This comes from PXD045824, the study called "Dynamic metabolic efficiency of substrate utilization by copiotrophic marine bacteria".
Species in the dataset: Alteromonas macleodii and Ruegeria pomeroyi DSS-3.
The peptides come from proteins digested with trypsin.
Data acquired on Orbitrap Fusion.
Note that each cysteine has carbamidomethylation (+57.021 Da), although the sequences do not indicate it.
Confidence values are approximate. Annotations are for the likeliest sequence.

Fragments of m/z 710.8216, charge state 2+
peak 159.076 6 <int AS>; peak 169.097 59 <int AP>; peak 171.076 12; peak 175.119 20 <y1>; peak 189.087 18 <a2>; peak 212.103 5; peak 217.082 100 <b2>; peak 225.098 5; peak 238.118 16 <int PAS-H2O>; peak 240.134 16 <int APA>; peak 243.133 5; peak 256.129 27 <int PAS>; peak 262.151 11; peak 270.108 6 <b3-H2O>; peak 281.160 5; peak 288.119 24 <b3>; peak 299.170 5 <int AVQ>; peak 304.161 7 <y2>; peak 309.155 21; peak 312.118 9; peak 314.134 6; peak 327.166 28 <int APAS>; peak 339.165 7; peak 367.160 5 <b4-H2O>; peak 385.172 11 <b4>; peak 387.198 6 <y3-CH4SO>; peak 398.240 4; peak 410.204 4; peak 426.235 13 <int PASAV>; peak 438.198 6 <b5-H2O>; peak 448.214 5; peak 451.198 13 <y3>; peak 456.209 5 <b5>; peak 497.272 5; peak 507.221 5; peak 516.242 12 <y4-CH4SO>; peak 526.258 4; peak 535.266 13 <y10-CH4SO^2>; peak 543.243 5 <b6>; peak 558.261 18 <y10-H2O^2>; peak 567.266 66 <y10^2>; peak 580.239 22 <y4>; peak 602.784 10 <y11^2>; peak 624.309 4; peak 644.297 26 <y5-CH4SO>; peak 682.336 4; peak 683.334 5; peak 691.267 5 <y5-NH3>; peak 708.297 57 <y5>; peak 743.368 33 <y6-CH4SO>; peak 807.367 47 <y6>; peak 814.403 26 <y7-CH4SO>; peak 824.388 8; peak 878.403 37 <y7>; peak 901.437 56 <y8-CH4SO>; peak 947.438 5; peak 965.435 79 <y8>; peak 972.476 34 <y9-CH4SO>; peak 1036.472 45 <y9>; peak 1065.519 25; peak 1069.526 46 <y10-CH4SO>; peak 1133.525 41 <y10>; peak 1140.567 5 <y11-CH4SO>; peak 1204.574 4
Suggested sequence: TDAPASAVQEM[Oxidation]ER
P(correct): 99%
Alternative assignments: none
Modifications: oxidation on M11; Calculated mass: 1419.6300 Da; Precursor error: -1.0 ppm; Matched intensity: 86%; Protein: Small ribosomal subunit protein bS6 (rpsF, Q5LR50); Position in protein: 65-77; Precursor neutral mass: 1419.629 Da; Order taken from the database: T1-D2